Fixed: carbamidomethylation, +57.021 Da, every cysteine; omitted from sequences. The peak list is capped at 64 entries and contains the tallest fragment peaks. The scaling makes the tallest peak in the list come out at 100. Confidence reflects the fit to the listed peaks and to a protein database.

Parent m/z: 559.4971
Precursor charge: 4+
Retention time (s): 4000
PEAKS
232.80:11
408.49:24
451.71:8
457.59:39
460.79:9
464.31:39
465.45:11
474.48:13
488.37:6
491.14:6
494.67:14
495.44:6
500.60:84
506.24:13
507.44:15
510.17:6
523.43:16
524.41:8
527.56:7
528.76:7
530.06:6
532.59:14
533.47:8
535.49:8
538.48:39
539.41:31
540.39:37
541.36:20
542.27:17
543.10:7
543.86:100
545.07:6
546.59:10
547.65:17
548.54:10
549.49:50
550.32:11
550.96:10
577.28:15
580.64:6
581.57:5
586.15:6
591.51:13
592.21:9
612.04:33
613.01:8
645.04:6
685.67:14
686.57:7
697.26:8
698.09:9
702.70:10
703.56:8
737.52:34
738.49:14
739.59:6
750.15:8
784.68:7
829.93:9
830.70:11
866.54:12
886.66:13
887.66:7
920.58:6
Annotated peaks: y4+ at 464.31, y4++ at 232.80, y5+ at 577.28, y6+ at 737.52, y7+ at 866.54, y8++ at 507.44, y10++ at 645.04, b8++ at 474.48, b9++ at 538.48, b10++ at 612.04, b11++ at 685.67, b11+++ at 457.59, b12++ at 750.15, b12+++ at 500.60, b13++ at 829.93, b14++ at 886.66, b14+++ at 591.51, b10+++ or b7-H2O++ at 408.49, y4+ 13C at 465.45, y6+ 13C at 738.49
ID: KPSYHGYNQM(+15.99)M(+15.99)ECLPGYK
Confidence: 99%
Runners-up: n/a
Chemical formula: C97H143N25O30S3 | Mass error: -0.1 ppm | Matched intensity: 43% | Cleavages seen: 7 of 17 | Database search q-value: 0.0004 | Source protein: Latent-transforming growth factor beta-binding protein 1 (LTBP1, Q14766) | Taxon: Homo sapiens | Residues whose order the peaks leave open: K1-N8, P15-K18

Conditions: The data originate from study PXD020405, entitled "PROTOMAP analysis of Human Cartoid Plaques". The biological material was derived from Homo sapiens. The sample: material: carotid atherosclerotic plaque tissue; clinical group: carotid atherosclerosis; method: SDS-PAGE in-gel tryptic digest, label-free LC-MS/MS; fraction: gel band 2. Proteins were subjected to digestion with trypsin. Fragmentation technique: CID. Low-resolution MS/MS; allow 0.5 m/z on fragment masses.